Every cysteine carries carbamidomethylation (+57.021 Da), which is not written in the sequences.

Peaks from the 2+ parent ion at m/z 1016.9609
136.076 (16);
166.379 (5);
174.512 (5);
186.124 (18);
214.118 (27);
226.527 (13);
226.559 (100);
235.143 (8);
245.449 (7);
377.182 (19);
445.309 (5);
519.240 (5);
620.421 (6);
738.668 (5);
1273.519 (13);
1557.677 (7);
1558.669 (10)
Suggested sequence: NVYVGNIEDFDTFNEEK
Match confidence: 90%
Modifications: none; Theoretical neutral mass: 2031.9062 Da; Matched intensity: 42%; Cleavages seen: 5 of 16; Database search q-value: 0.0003; Protein match: RRM domain-containing protein (DAEQUDRAFT_669034, A0A165QLY1); Location: 526-542; Order taken from the database: N1-V2, G5-I7, E8-F13, N14-K17
Annotated peaks:
136.076 (16) <Y immonium>;
166.379 (5) <unassigned>;
174.512 (5) <unassigned>;
186.124 (18) <a2>;
214.118 (27) <b2>;
226.527 (13) <unassigned>;
226.559 (100) <unassigned>;
235.143 (8) <unassigned>;
245.449 (7) <unassigned>;
377.182 (19) <b3>;
445.309 (5) <unassigned>;
519.240 (5) <y4>;
620.421 (6) <unassigned>;
738.668 (5) <unassigned>;
1273.519 (13) <y10>;
1557.677 (7) <y13>;
1558.669 (10) <y13 M+1>

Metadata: The origin of the sample is Fomitopsis pinicola. The sample was digested using trypsin. Instrument: Orbitrap Exploris 480.